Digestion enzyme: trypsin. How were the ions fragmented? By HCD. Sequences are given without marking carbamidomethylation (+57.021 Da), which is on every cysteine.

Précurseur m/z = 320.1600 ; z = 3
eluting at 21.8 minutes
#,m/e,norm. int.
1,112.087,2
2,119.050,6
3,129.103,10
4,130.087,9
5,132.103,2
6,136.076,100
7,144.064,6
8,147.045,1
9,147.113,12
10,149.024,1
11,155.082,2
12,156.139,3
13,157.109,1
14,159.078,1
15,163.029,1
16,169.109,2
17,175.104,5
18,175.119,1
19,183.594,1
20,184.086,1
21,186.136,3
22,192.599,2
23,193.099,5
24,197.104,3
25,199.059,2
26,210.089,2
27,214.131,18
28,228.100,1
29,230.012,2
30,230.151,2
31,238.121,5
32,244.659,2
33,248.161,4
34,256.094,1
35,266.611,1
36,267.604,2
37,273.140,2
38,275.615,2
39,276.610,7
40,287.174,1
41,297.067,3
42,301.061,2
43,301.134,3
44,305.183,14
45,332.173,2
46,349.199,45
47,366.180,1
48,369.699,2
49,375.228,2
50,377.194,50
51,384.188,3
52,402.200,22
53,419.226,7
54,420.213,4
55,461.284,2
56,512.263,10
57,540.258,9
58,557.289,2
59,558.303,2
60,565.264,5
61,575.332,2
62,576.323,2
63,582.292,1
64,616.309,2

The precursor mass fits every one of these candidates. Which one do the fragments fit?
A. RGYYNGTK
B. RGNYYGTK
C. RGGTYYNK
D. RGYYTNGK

Selected: A, RGYYNGTK.

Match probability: 90%
Peak identities: 112.087 (imm R-NH3) | 129.103 (y1-H2O+) | 130.087 (y1-NH3+) | 136.076 (imm Y) | 147.113 (y1+) | 159.078 (int. GT) | 186.136 (a2+) | 197.104 (b2-NH3+) | 214.131 (b2+) | 230.151 (y2-H2O+) | 248.161 (y2+) | 287.174 (y3-H2O+) | 305.183 (y3+) | 349.199 (a3+) | 377.194 (b3+) | 402.200 (y4-NH3+) | 419.226 (y4+) | 512.263 (a4+) | 540.258 (b4+) | 565.264 (y5-NH3+) | 582.292 (y5+)